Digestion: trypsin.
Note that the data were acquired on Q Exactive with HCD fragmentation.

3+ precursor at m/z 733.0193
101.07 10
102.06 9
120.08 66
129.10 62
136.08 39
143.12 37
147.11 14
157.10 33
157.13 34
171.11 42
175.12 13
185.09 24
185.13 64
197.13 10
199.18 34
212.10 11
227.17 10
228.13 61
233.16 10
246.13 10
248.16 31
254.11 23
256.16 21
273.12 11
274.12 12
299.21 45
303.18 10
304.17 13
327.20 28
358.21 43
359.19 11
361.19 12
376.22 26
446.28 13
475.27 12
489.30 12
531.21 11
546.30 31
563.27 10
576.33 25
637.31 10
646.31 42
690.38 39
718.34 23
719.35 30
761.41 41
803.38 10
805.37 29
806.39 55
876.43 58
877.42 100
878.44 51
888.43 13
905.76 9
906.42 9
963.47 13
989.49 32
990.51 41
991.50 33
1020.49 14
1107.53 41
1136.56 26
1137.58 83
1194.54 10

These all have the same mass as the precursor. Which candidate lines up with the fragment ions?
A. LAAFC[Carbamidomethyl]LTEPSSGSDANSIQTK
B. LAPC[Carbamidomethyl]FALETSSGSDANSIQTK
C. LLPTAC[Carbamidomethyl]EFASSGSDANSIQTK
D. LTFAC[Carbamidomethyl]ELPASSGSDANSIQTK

Option A.

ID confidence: near certain, 99%
Marked peaks: 147.11 is y1+; 248.16 is y2+; 376.22 is y3+; 489.30 is y4+; 576.33 is y5+; 690.38 is y6+; 761.41 is y7+; 876.43 is y8+; 963.47 is y9+; 1020.49 is y10+; 1107.53 is y11+; 646.31 is y13++; 185.13 is b2+; 256.16 is b3+; 563.27 is b5+; 129.10 is y1-H2O+; 358.21 is y3-H2O+; 359.19 is y3-NH3+; 637.31 is y13-H2O++; 888.43 is b8-H2O+; 157.13 is a2+; 273.12 is int ANS; 101.07 is Q immonium; 102.06 is E immonium; 120.08 is F immonium